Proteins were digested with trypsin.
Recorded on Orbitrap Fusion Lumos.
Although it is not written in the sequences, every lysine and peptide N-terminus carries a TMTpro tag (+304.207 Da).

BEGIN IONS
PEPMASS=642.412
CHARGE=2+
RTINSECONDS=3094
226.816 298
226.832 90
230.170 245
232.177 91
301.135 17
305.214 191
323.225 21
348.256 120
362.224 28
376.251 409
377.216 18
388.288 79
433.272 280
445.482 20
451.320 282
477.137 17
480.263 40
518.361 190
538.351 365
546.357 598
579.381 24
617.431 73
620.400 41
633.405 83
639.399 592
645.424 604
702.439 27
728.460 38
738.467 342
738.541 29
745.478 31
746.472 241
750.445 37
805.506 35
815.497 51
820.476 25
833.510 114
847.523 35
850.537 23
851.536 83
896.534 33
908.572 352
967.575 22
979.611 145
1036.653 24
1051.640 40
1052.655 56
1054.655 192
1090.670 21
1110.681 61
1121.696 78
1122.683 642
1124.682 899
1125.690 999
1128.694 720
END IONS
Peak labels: y(1) +K (451.320), y(2) +S (538.351), y(3) +T (639.399), y(4) +V (738.467), y(6) +GL (908.572), b(1) +A (376.251), b(2) +G (433.272), b(3) +L (546.357), b(4) +V (645.424), b(5) +T (746.472), b(6) +S (833.510), b(5)-H2O (728.460), b(6)-H2O (815.497), a(1) (348.256), a(3) (518.361), a(4) (617.431), a(6) (805.506), precursor-H2O^2 (633.405), tag ion (305.214)
Possible peptides:
  AGLVTSK (99%)
Mods: only the fixed ones; Intensity explained: 49%; Backbone bonds with an ion: 6 of 6; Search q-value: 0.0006; Measured neutral mass: 1282.809 Da